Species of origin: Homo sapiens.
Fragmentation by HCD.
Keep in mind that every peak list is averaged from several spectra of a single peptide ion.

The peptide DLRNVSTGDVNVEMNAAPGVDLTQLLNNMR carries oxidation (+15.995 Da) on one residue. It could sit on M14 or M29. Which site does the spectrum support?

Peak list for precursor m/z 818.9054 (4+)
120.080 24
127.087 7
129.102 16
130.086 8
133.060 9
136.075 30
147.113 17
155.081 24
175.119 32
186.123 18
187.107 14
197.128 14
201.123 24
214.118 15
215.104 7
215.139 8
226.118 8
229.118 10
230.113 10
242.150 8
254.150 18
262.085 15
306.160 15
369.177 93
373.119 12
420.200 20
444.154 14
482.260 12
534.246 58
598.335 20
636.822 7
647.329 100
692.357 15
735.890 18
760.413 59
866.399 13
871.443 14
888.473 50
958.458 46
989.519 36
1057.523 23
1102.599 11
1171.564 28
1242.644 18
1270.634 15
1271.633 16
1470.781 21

The modification sits at M14, so the peptide is DLRNVSTGDVNVEM[+15.9949]NAAPGVDLTQLLNNMR. What is seen for y4 at 534.246, y5 at 647.329 and y6 at 760.413 fits M14 and does not fit M29.

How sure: near certain
What each peak is:
internal PG-28	127.087
internal PG	155.081
y1	175.119
internal NV-28	186.123
internal VS	187.107
internal LT-18	197.128
a2	201.123
internal NV	214.118
internal DV	215.104
internal LT	215.139
internal APG	226.118
b2	229.118
internal TQ	230.113
internal QL	242.150
internal PGV	254.150
internal M[+15.9949]N	262.085
y2	306.160
internal PGVD	369.177
y3	420.200
internal PGVDL	482.260
y4	534.246
b5	598.335
y5	647.329
y13(2+)	735.890
y6	760.413
b16(2+)	866.399
y7-17	871.443
y7	888.473
b9	958.458
y8	989.519
b10	1057.523
y9	1102.599
b11	1171.564
a12	1242.644
b12	1270.634
b12 iso1	1271.633
y13	1470.781